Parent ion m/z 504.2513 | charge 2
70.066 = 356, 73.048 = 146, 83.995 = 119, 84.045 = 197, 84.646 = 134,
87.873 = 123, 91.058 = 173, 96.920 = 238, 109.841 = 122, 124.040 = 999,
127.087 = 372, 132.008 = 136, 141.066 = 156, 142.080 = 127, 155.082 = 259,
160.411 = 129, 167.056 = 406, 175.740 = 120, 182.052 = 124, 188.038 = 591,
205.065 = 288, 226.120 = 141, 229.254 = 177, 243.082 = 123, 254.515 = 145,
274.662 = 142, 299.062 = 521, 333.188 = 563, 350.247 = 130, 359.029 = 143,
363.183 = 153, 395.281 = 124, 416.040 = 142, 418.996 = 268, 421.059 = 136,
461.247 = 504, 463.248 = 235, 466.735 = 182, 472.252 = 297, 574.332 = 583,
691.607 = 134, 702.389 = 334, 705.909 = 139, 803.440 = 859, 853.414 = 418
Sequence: GM(ox)TQLQGTR
Chance of being right: 0.99
Mass error: +1.5 ppm | Intensity explained: 33% | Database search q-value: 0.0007 | Taxon: Homo sapiens
Identified fragments:
84.045: imm Q-NH3
141.066: b2-CH4SO
205.065: b2
333.188: y3
461.247: y4
466.735: y8-H2O^2+
472.252: precursor-CH4SO^2+
574.332: y5
702.389: y6
803.440: y7

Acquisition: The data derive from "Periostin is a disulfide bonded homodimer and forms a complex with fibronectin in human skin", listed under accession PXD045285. Source organism: Homo sapiens. Digestion of the proteins employed trypsin. The instrument in this experiment was Orbitrap Eclipse; ions were fragmented by HCD.